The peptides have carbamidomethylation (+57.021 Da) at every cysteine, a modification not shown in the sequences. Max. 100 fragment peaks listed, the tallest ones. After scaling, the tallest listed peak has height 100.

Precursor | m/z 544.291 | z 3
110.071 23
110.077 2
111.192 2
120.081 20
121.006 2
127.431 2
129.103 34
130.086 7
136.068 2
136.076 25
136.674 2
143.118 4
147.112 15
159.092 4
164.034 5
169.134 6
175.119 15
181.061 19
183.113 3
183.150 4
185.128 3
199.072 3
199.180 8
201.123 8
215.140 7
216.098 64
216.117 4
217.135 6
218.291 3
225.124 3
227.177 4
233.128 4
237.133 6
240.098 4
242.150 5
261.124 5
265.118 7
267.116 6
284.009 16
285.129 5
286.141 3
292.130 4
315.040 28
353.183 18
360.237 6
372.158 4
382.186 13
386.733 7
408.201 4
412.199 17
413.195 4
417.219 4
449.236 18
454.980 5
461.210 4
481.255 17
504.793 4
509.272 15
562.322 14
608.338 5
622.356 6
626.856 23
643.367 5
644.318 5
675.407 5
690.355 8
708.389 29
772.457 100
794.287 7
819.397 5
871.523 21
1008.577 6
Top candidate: SQYPFHVPLLSSQK (prob. 0.99)
PTMs: none
Calculated monoisotopic mass: 1629.8515 Da
Intensity explained: 64%
Bond coverage: 9 of 13
Stretches of unproven order: S1-Q2, P4-F5, S11-Q13
Assigned peaks: 147.112 [y1 +K] | 449.236 [y4 +SSQ] | 225.124 [y4^2] | 562.322 [y5 +L] | 675.407 [y6 +L] | 772.457 [y7 +P] | 386.733 [y7^2] | 871.523 [y8 +V] | 1008.577 [y9 +H] | 504.793 [y9^2] | 626.856 [y11^2 +PF] | 708.389 [y12^2 +Y] | 216.098 [b2 +SQ] | 129.103 [y1-H2O] | 130.086 [y1-NH3] | 216.117 [y4-H2O^2] | 199.072 [b2-NH3] | 372.158 [b6-NH3^2] | 183.113 [internal-LS-H2O] | 199.180 [internal-LL-CO] | 201.123 [internal-LS] | 227.177 [internal-LL] | 233.128 [internal-YP-CO] | 237.133 [internal-HV] | 261.124 [internal-YP] | 292.130 [internal-QY] | 382.186 [internal-PFH] | 481.255 [internal-PFHV] | 110.071 [imm H] | 120.081 [imm F] | 136.076 [imm Y]

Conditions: Species: Homo sapiens. Fragmentation = HCD.